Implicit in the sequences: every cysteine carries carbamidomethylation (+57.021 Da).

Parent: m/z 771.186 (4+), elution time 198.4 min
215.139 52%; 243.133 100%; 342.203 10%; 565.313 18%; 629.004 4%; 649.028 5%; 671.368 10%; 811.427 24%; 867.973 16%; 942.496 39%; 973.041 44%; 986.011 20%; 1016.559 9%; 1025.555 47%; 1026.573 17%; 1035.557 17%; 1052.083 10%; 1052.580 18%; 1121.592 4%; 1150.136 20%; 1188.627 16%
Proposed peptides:
1) AILSVAVEPVASPLISQTLAGEELKPSPHK	90%
Modified residues: none | Share of listed intensity explained: 33% | Bonds covered: 8 of 29 | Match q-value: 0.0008 | Source protein: Cysteine synthase (cysK, Q88E95) | Location: 198-227 | Taxon: Pseudomonas putida | Observed mass: 3080.715 Da
Fragment ions: y5 at 565.31, y10 at 1121.59, y15++ at 811.43, y16++ at 867.97, y18++ at 973.04, y18+++ at 649.03, y19++ at 1016.56, y20++ at 1052.08, y22++ at 1150.14, y20++ isotope at 1052.58

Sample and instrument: Derived from Pseudomonas putida KT2440. The enzyme used for digestion was trypsin. The instrument in this experiment was LTQ Orbitrap XL.